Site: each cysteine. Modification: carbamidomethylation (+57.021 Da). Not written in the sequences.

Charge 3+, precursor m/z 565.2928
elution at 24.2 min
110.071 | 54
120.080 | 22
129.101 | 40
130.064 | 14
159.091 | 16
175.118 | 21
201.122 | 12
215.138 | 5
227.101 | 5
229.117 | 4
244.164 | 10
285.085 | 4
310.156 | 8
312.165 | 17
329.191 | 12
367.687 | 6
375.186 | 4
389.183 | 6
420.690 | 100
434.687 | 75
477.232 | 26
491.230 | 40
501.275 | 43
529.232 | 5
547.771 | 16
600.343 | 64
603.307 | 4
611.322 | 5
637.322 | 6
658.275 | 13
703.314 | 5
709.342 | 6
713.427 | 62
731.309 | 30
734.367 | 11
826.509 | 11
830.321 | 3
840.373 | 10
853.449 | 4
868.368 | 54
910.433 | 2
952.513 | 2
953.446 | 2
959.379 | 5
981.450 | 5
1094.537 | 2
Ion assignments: {"434.687": "b7^2", "600.343": "y6", "713.427": "y7", "868.368": "b7", "110.071": "imm(H)", "501.275": "y5", "491.230": "b8^2", "731.309": "b6", "175.118": "y1", "312.165": "y3-NH3", "547.771": "b9^2", "329.191": "y3", "201.122": "a2", "826.509": "y8", "840.373": "a7", "981.450": "b8", "703.314": "a6", "229.117": "b2", "1094.537": "b9"}
Putative IDs:
1. DLERGCHLLVATPGR - very strong, 99%
Molecular formula: C71H120N24O22S
Precursor error: -9.7 ppm
Explained intensity: 62%
Cleavages seen: 8 of 14
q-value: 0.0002
Neutral mass: 1692.857 Da

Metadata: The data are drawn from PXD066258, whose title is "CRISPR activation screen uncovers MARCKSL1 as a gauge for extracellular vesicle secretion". The sample material stems from Homo sapiens. The study asks how cells balance plasma membrane budding and late endosome fusion in extracellular vesicle release, following up a CRISPRa screen that identified MARCKSL1 as a regulator of CD63 surface display. These runs are gel bands from TurboID proximity biotinylation pull-downs used to find MARCKSL1 interaction partners in human cells. Enzyme used for proteolysis: trypsin. For these spectra the fragmentation method was HCD.